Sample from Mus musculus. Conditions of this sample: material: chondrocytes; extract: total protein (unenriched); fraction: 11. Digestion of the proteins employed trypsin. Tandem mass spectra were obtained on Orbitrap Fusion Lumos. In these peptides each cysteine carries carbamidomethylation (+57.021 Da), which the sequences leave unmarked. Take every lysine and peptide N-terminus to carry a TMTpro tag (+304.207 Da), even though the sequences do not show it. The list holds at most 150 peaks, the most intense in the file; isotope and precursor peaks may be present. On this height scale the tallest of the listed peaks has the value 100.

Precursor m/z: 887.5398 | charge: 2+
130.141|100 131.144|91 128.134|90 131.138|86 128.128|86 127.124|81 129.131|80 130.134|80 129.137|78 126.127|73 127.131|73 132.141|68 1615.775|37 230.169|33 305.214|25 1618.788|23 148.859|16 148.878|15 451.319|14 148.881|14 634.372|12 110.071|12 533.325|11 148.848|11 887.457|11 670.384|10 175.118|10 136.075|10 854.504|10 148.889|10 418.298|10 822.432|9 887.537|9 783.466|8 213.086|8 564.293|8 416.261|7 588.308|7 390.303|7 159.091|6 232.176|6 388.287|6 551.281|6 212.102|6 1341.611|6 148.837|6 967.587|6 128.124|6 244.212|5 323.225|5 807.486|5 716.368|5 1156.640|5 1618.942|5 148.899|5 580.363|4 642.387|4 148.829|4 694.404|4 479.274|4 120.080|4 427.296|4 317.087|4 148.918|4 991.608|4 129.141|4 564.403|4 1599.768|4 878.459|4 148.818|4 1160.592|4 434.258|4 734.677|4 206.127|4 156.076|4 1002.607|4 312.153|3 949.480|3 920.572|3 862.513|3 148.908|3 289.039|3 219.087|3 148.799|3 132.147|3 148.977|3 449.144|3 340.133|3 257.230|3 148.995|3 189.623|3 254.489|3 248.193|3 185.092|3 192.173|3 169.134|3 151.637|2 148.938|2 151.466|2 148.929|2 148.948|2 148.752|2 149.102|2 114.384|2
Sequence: IDHLALLNEK - 99%
Calculated mass: 1773.0646 Da | Explained intensity: 72% | Bonds covered: 9 of 9 | Source protein: Nuclear mitotic apparatus protein 1 (Numa1, E9Q7G0) | Protein's organism: Mus musculus | Neutral mass: 1773.065 Da | Residues the ladder does not order: none
Matched peaks: 110.07 Imm-H | 126.13 reporter | 127.12 reporter | 127.13 reporter | 128.12 reporter | 128.13 reporter | 128.13 reporter | 129.13 reporter | 129.14 reporter | 129.14 reporter | 130.13 reporter | 130.14 reporter | 131.14 reporter | 131.14 reporter | 132.14 reporter | 132.15 reporter | 305.21 cleaved tag | 390.30 a1 | 418.30 b1 | 451.32 y1 | 533.33 b2 | 580.36 y2 | 642.39 a3 | 670.38 b3 | 694.40 y3 | 783.47 b4 | 807.49 y4 | 854.50 b5 | 887.54 precursor^2 | 920.57 y5 | 967.59 b6 | 991.61 y6